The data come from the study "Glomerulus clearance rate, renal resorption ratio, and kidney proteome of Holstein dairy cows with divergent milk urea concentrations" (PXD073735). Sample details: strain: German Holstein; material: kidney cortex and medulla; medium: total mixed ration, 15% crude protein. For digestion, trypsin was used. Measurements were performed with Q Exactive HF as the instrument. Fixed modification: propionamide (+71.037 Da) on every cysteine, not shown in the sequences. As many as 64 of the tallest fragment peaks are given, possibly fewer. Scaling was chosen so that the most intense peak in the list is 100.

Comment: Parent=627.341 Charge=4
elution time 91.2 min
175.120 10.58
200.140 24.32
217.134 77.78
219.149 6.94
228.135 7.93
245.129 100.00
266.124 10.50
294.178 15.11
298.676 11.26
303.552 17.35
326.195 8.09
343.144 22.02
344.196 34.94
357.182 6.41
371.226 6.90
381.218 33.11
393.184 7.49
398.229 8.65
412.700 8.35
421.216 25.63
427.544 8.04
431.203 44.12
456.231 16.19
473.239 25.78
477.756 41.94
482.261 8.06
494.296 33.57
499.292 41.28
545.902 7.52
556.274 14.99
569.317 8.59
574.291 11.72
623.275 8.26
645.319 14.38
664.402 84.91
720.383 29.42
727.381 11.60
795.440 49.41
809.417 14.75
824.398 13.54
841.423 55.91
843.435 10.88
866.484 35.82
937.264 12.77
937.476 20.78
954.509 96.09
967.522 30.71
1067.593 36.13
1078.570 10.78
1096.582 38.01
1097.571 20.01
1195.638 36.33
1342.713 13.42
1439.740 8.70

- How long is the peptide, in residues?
  Number of residues: 22.

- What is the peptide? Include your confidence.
  KLEQPMNLIPFVETAMGLLSFK, probability 99%

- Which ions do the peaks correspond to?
  internal-PF (245.13), b8 (954.51), y6 (664.40), internal-PF-CO (217.13), b7 (841.42), y7 (795.44), b8++ (477.76), b4 (499.29), y10 (1096.58), y11 (1195.64), b9 (1067.59), y8 (866.48), internal-PFV (344.20), y4 (494.30), y3 (381.22), y9 (967.52), y13++ (720.38), internal-PFVE (473.24), b7++ (421.22), internal-NL-CO (200.14), internal-PMN (343.14), b8-NH3 (937.48), internal-PMNL (456.23), y2 (294.18), internal-PFVETA (645.32), b7-NH3 (824.40), y12 (1342.71), internal-PFVET (574.29), b6 (727.38), b5++ (298.68), y10-H2O (1078.57), y13 (1439.74), y7++ (398.23), b7-NH3++ (412.70), b4-NH3 (482.26), internal-NL (228.14), b3 (371.23)

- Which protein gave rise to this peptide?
  Citramalyl-CoA lyase, mitochondrial (CLYBL, A6QL68), residues 160 to 181; number of other genes with the same peptide: 1.

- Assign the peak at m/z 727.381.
  Ion: b6. m/z: 727.381. Corresponds to the first 6 residues (KLEQPM), charge 1+.